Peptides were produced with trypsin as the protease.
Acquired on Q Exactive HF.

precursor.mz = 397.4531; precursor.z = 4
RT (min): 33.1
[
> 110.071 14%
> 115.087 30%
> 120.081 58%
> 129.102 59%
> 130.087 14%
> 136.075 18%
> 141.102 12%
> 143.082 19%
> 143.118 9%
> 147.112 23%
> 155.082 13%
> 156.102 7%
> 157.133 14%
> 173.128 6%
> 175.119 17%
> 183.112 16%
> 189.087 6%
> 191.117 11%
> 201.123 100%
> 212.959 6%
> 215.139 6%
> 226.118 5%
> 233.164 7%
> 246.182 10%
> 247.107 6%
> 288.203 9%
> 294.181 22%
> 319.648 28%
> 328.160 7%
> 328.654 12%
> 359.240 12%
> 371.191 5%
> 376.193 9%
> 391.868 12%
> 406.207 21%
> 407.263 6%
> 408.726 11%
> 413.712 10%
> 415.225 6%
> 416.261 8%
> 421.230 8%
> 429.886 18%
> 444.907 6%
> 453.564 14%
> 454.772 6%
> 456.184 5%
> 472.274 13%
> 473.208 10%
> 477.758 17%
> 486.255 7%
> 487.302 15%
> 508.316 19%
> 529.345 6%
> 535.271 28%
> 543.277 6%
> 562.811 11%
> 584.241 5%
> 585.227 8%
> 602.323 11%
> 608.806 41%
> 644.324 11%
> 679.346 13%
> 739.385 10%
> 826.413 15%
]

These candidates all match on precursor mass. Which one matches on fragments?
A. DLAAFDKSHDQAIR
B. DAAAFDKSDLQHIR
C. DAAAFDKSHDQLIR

A, that is, DLAAFDKSHDQAIR. How many b and y ions does each candidate match? 16 for A, 2 for B and 3 for C.

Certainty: 99%
Assigned peaks: 175.12 is y1+; 288.20 is y2+; 359.24 is y3+; 487.30 is y4+; 602.32 is y5+; 739.39 is y6+; 826.41 is y7+; 413.71 is y7++; 477.76 is y8++; 535.27 is y9++; 608.81 is y10++; 406.21 is y10+++; 644.32 is y11++; 429.89 is y11+++; 453.56 is y12+++; 371.19 is b4+; 201.12 is a2+; 115.09 is internal-AA-CO; 143.08 is internal-AA; 110.07 is imm(H); 120.08 is imm(F)